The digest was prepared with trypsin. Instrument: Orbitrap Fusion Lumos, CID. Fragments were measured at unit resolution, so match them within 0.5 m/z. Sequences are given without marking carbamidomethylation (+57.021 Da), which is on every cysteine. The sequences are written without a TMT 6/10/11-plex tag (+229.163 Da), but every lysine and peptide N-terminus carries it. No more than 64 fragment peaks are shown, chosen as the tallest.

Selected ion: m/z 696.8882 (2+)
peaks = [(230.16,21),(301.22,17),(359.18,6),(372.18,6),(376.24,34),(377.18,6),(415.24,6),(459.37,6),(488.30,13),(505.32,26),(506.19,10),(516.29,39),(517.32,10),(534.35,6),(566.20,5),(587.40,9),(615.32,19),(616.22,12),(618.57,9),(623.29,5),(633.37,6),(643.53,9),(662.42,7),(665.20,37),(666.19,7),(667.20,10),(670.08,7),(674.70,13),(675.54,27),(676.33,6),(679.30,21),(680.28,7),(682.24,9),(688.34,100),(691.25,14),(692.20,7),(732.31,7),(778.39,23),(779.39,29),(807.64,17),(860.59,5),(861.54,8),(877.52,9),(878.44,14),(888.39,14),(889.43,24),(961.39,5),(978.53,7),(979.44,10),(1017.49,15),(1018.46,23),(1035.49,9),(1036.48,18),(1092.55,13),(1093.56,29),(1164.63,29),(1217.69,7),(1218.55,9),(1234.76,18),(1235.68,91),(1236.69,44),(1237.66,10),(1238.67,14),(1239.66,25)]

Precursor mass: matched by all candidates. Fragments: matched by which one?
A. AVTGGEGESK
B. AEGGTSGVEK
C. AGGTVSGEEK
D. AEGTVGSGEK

Choice C, AGGTVSGEEK. The number of matched b and y ions is 6 for A, 7 for B, 14 for C and 6 for D.

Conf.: 99%
Peak identities: y1 +K (376.24), y2 +E (505.32), y4 +GE (691.25), y5 +S (778.39), y6 +V (877.52), y7 +T (978.53), y8 +G (1035.49), y9 +G (1092.55), b1 +A (301.22), b3 +GG (415.24), b4 +T (516.29), b5 +V (615.32), b8 +SGE (888.39), b9 +E (1017.49), y1-NH3 (359.18), y7-NH3 (961.39), y8-NH3 (1018.46), a5 (587.40), a4 or y2-NH3 (488.30), prec-H2O 2+ (688.34), y1 13C (377.18), y2 13C (506.19), b4 13C (517.32), y4 13C (692.20)